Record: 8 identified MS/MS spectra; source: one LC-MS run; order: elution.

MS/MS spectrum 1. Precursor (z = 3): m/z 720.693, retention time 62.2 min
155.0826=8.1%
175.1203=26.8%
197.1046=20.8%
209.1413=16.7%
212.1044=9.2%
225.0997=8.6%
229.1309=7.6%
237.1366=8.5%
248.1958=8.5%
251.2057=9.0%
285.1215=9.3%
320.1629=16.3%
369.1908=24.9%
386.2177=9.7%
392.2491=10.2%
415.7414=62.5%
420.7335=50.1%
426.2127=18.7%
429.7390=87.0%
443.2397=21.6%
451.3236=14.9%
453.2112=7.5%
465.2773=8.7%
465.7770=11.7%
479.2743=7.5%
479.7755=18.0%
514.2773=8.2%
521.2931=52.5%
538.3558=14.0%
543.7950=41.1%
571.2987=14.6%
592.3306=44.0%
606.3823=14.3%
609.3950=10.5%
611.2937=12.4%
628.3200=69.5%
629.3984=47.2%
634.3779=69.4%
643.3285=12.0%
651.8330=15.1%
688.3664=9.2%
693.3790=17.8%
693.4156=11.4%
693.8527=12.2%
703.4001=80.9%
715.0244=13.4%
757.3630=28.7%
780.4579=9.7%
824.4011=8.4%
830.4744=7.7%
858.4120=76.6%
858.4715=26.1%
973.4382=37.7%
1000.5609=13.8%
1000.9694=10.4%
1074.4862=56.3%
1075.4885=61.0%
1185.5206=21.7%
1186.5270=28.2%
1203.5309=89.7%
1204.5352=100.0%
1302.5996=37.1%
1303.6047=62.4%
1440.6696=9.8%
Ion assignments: 155.0826 [internal GP]; 175.1203 [y1]; 197.1046 [internal SH-28]; 209.1413 [internal HV-28]; 212.1044 [internal GPG]; 225.0997 [internal SH]; 237.1366 [internal HV]; 369.1908 [y4-17]; 386.2177 [y4]; 392.2491 [b1]; 420.7335 [b5-18^2]; 426.2127 [y5-17]; 429.7390 [b5^2]; 443.2397 [y5]; 453.2112 [internal SHVE]; 479.2743 [b6^2]; 514.2773 [y6]; 521.2931 [b2]; 543.7950 [b7^2]; 571.2987 [y7]; 606.3823 [a3]; 611.2937 [y8-17]; 628.3200 [y8]; 634.3779 [b3]; 651.8330 [b9^2]; 703.4001 [b4-18]; 715.0244 [precursor-17^3]; 757.3630 [y9]; 830.4744 [a5]; 858.4120 [y10]; 858.4715 [b5]; 973.4382 [y11]; 1074.4862 [y12]; 1075.4885 [y12 iso1]; 1185.5206 [y13-18]; 1186.5270 [y13-18 iso1]; 1203.5309 [y13]; 1204.5352 [y13 iso1]; 1302.5996 [y14]
Interpretation: (tmtpro)-SELSHVETDTEGGAGPGGR
Assignment confidence: almost certain
Protein: Rho GTPase-activating protein 23 (Arhgap23, Q69ZH9); Taxon: Mus musculus

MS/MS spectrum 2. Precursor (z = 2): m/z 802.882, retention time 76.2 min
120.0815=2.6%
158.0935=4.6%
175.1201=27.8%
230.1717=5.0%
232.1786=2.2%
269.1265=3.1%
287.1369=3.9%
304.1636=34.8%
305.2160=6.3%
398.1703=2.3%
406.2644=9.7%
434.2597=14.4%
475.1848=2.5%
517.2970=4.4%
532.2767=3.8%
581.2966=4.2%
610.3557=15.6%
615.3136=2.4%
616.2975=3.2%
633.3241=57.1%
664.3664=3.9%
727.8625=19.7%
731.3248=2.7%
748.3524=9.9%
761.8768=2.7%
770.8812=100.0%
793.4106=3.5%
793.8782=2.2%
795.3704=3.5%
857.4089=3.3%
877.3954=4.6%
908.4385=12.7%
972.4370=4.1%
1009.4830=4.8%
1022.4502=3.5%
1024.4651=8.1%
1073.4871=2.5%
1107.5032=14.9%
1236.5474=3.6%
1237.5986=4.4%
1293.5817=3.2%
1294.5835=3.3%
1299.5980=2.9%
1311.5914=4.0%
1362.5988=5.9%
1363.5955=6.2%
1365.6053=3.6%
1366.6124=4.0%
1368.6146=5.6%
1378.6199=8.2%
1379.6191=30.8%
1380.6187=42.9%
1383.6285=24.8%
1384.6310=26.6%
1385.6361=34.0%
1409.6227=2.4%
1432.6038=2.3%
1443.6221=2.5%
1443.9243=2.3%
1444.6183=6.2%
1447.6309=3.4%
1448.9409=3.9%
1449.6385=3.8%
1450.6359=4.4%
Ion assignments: 120.0815 [immonium F]; 158.0935 [y1-17]; 175.1201 [y1]; 287.1369 [y2-17]; 304.1636 [y2]; 305.2160 [tag ion]; 406.2644 [a1]; 434.2597 [b1]; 517.2970 [b2-64]; 532.2767 [y4]; 581.2966 [b2]; 615.3136 [y5-18]; 616.2975 [y5-17]; 633.3241 [y5]; 664.3664 [b3-64]; 731.3248 [y6-17]; 748.3524 [y6]; 770.8812 [precursor-64^2]; 793.4106 [b4-64]; 793.8782 [precursor-18^2]; 857.4089 [b4]; 877.3954 [y7]; 908.4385 [b5-64]; 972.4370 [b5]; 1009.4830 [b6-64]; 1024.4651 [y8]; 1073.4871 [b6]; 1107.5032 [y9-64]; 1237.5986 [b8-64]
Interpretation: (tmtpro)-EM(ox)FEDTVEER
Assignment confidence: almost certain
Protein: Histone-binding protein RBBP7 (Rbbp7, Q60973); Taxon: Mus musculus

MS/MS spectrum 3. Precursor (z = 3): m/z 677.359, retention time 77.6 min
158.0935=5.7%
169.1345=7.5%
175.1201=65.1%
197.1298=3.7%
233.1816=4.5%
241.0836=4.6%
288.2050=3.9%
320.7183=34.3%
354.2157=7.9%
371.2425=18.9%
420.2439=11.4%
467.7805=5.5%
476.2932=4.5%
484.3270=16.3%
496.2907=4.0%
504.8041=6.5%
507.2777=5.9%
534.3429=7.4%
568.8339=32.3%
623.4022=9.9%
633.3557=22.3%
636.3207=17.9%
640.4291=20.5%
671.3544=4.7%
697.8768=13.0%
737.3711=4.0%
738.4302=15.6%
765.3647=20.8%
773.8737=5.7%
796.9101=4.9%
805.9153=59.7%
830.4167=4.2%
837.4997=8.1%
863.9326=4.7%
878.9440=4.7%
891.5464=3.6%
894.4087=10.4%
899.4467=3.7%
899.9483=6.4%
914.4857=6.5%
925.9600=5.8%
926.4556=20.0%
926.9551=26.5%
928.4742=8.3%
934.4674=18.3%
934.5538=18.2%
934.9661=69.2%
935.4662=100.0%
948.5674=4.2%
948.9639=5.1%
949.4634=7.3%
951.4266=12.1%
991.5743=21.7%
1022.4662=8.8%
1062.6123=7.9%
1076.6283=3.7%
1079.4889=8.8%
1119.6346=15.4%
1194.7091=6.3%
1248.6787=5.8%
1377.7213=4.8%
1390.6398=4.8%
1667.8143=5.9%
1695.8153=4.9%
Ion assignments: 158.0935 [y1-17]; 169.1345 [internal PV-28]; 175.1201 [y1]; 197.1298 [internal PV]; 320.7183 [y5^2]; 354.2157 [y3-17]; 371.2425 [y3]; 420.2439 [b1]; 467.7805 [y8-17^2]; 476.2932 [y8^2]; 484.3270 [y4]; 496.2907 [y9-17^2]; 504.8041 [y9^2]; 507.2777 [b2]; 568.8339 [y11^2]; 623.4022 [y5-17]; 633.3557 [y12^2]; 636.3207 [b3]; 640.4291 [y5]; 671.3544 [precursor-18^3]; 697.8768 [y13^2]; 737.3711 [a4]; 738.4302 [y6-17]; 765.3647 [b4]; 773.8737 [b12^2]; 796.9101 [y15-18^2]; 805.9153 [y15^2]; 830.4167 [b13^2]; 837.4997 [y7-17]; 878.9440 [b14^2]; 894.4087 [b5]; 928.4742 [b15^2]; 934.5538 [y8-17]; 951.4266 [b6]; 991.5743 [y9-17]; 1022.4662 [b7]; 1062.6123 [y10-17]; 1079.4889 [b8]; 1119.6346 [y11-17]; 1248.6787 [y12-17]; 1377.7213 [y13-17]; 1390.6398 [b11]
Interpretation: (tmtpro)-DSEEEGAGPVDRLPVR
Assignment confidence: almost certain
Protein: E3 ubiquitin-protein ligase Praja-1 (Pja1, O55176); Taxon: Mus musculus

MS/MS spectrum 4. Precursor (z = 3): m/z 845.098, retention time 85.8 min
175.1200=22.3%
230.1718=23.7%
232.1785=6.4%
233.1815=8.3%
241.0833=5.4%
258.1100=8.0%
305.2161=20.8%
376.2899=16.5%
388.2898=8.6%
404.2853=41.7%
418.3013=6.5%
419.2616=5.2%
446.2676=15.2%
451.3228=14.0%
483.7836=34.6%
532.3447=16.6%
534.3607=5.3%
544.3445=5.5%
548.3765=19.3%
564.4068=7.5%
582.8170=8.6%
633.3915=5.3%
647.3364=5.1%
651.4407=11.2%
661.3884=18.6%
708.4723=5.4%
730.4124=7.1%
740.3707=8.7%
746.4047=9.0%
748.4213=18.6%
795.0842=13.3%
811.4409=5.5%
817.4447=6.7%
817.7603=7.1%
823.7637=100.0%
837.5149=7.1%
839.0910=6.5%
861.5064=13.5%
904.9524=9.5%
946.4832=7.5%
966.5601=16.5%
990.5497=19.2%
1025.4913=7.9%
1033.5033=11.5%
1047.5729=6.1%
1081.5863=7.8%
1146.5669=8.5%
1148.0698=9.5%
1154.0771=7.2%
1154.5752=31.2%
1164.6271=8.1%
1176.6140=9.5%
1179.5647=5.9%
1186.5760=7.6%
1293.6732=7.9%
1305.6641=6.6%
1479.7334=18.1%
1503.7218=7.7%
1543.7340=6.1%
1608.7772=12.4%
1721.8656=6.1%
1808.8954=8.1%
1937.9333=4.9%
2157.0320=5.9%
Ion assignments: 175.1200 [y1]; 305.2161 [tag ion]; 376.2899 [a1]; 404.2853 [b1]; 419.2616 [y4^2]; 483.7836 [y5^2]; 532.3447 [b2]; 633.3915 [a3]; 661.3884 [b3]; 708.4723 [y3]; 730.4124 [b4-18]; 748.4213 [b4]; 823.7637 [precursor-64^3]; 837.5149 [y4]; 839.0910 [precursor-18^3]; 861.5064 [b5]; 966.5601 [y5]; 990.5497 [b6]; 1047.5729 [b7]; 1081.5863 [y6]; 1164.6271 [y7-64]; 1176.6140 [b8]; 1293.6732 [y8-64]; 1305.6641 [b9]; 1479.7334 [y10-64]; 1503.7218 [b11-64]; 1543.7340 [y10]; 1608.7772 [y11-64]; 1721.8656 [y12-64]; 1808.8954 [y13-64]; 1937.9333 [y14-64]
Interpretation: (tmtpro)-VQESLEGEEM(ox)DEETK(tmtpro)R
Assignment confidence: almost certain

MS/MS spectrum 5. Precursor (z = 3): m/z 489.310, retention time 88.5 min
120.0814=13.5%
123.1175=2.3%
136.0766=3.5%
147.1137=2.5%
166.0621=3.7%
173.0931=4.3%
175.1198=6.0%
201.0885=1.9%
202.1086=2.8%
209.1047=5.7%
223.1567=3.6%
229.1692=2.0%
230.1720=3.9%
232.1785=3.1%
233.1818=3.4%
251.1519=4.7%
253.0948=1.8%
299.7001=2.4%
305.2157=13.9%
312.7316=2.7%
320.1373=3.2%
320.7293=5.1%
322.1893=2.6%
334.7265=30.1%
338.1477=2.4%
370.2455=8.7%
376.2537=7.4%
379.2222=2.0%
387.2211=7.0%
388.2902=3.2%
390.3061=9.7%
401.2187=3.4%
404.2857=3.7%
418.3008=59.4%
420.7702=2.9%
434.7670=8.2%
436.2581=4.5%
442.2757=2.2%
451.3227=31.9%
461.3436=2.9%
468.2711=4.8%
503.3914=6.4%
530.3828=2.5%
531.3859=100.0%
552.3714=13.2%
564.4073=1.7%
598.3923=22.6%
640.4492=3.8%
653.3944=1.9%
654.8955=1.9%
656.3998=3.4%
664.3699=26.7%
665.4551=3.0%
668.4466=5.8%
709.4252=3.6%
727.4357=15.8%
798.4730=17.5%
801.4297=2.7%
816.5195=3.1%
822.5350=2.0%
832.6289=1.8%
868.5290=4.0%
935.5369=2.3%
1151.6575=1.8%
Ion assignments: 120.0814 [immonium F]; 173.0931 [internal AE-28]; 201.0885 [internal AE]; 209.1047 [internal HA]; 223.1567 [internal LH-28]; 251.1519 [internal LH]; 299.7001 [y2^2]; 305.2157 [tag ion]; 320.1373 [internal HAE-18]; 322.1893 [internal LHA]; 334.7265 [b3^2]; 338.1477 [internal HAE]; 370.2455 [b4^2]; 390.3061 [a1]; 418.3008 [b1]; 434.7670 [b5^2]; 451.3227 [y1]; 468.2711 [y5^2]; 503.3914 [a2]; 531.3859 [b2]; 598.3923 [y2]; 640.4492 [a3]; 668.4466 [b3]; 709.4252 [y3-18]; 727.4357 [y3]; 798.4730 [y4]; 868.5290 [b5]; 935.5369 [y5]
Interpretation: (tmtpro)-LLHAEFK(tmtpro)
Assignment confidence: almost certain
Protein: S phase cyclin A-associated protein in the ER (Scaper, F8VQ70); Taxon: Mus musculus

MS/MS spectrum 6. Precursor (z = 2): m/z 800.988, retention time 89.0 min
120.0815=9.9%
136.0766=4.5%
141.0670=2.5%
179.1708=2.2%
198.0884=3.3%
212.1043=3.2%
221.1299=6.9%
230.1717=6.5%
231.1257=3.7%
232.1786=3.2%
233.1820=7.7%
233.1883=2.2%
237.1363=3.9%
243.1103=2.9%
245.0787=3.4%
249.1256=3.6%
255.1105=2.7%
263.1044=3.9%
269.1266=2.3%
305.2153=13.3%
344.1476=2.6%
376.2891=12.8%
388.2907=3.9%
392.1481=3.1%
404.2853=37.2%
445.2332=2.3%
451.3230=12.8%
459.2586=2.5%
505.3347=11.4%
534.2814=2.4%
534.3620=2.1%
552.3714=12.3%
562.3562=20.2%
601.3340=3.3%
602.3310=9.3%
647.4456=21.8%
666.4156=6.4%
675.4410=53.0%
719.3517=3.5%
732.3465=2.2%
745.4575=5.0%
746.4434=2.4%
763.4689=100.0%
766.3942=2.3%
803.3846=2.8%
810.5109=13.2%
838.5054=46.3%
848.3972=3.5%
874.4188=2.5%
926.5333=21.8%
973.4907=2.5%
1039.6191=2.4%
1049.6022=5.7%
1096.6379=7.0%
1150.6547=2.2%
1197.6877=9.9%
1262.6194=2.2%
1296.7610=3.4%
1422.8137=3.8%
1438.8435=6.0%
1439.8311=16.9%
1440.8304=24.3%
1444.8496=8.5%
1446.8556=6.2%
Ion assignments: 136.0766 [immonium Y]; 212.1043 [internal PN]; 305.2153 [tag ion]; 376.2891 [a1]; 404.2853 [b1]; 451.3230 [y1]; 505.3347 [b2]; 534.3620 [a3]; 552.3714 [y2]; 562.3562 [b3]; 647.4456 [a4]; 666.4156 [y3]; 675.4410 [b4]; 745.4575 [y4-18]; 746.4434 [y4-17]; 763.4689 [y4]; 810.5109 [a5]; 838.5054 [b5]; 926.5333 [y5]; 1039.6191 [y6]; 1049.6022 [b7]; 1096.6379 [y7]; 1150.6547 [b8]; 1197.6877 [y8]
Interpretation: (tmtpro)-VTGLYPNTK(tmtpro)
Assignment confidence: almost certain
Protein: Contactin-2 (Cntn2, Q61330); Taxon: Mus musculus

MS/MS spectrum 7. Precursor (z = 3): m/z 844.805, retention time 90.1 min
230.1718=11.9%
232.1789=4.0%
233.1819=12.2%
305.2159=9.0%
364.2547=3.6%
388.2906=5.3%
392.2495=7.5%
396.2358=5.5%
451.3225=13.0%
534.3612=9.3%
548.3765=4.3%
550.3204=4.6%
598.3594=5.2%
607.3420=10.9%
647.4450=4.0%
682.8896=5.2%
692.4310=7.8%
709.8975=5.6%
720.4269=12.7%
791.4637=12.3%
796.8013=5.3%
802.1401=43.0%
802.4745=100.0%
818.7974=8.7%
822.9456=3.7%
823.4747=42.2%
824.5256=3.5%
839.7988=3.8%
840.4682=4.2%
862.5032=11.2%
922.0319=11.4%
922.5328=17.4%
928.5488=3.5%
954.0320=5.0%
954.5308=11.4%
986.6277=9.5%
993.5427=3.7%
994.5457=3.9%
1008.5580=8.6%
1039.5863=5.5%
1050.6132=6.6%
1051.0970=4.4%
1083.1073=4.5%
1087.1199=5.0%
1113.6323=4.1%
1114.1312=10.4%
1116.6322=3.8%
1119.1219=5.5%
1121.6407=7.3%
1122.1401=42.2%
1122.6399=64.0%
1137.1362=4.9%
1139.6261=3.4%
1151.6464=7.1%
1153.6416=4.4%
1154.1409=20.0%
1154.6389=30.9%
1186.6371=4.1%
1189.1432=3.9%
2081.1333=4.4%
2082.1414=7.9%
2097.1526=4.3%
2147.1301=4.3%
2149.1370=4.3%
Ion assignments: 305.2159 [tag ion]; 364.2547 [a1]; 392.2495 [b1]; 451.3225 [y1]; 534.3612 [y2-64]; 550.3204 [b3]; 598.3594 [y2]; 607.3420 [b4]; 647.4450 [y3-64]; 692.4310 [a5]; 720.4269 [b5]; 791.4637 [b6]; 823.4747 [precursor-64^3]; 824.5256 [y4]; 862.5032 [b7]; 954.5308 [y14-18^2]; 986.6277 [y6-64]; 993.5427 [b8]; 994.5457 [b8 iso1]
Interpretation: (tmtpro)-SGTGIAAMSVM(ox)RPELIM(ox)K(tmtpro)
Assignment confidence: highly likely
Also possible: (tmtpro)-SGTGIAAM(ox)SVMRPELIM(ox)K(tmtpro) - less likely
These differ only in where the modification sits.
Protein: V-type proton ATPase 16 kDa proteolipid subunit c (Atp6v0c, P63082); Taxon: Mus musculus

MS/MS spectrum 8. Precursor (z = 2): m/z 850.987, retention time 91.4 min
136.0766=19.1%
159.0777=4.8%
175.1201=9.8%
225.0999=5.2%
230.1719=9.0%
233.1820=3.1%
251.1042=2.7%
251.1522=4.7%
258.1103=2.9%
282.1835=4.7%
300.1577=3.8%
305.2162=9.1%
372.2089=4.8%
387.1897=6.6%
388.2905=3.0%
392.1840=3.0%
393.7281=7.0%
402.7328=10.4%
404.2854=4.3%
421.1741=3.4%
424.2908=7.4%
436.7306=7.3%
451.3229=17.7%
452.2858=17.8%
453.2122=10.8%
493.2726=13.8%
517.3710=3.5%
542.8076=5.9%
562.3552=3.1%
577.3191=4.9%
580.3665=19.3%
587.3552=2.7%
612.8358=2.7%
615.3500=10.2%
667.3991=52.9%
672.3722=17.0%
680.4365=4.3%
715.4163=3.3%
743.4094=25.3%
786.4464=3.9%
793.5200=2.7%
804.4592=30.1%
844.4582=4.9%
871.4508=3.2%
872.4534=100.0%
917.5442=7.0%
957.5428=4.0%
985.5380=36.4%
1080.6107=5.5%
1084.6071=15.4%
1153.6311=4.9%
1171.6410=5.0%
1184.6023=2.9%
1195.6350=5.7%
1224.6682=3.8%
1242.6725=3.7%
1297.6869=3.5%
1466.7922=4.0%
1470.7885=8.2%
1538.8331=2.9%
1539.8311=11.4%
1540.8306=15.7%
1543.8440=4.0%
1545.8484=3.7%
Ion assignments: 136.0766 [immonium Y]; 175.1201 [y1]; 305.2162 [tag ion]; 404.2854 [b1]; 453.2122 [y3]; 517.3710 [b2]; 680.4365 [b3]; 793.5200 [b4]; 1184.6023 [y9]; 1297.6869 [y10]
Interpretation: (tmtpro)-VLYLQVLDYDR
Assignment confidence: highly likely
Protein: Synaptotagmin-7 (Syt7, Q9R0N7); Taxon: Mus musculus

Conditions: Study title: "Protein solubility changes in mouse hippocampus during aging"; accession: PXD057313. Organism: Mus musculus. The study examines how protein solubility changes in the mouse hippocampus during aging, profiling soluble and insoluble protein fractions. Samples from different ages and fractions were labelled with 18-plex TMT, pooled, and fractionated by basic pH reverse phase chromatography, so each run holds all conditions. Hippocampal tissue fractions run on short gels, in-gel trypsin digestion, TMT18-plex labelling, pooled, basic pH RP fractionation, nano C18 90 min gradient LC-MS/MS on Orbitrap Exploris 480, data-dependent HCD. Experimental condition: run type: fraction series; material: hippocampus; fraction: 15. Digest: trypsin. Precursors were fragmented using HCD; instrument: Orbitrap Exploris 480.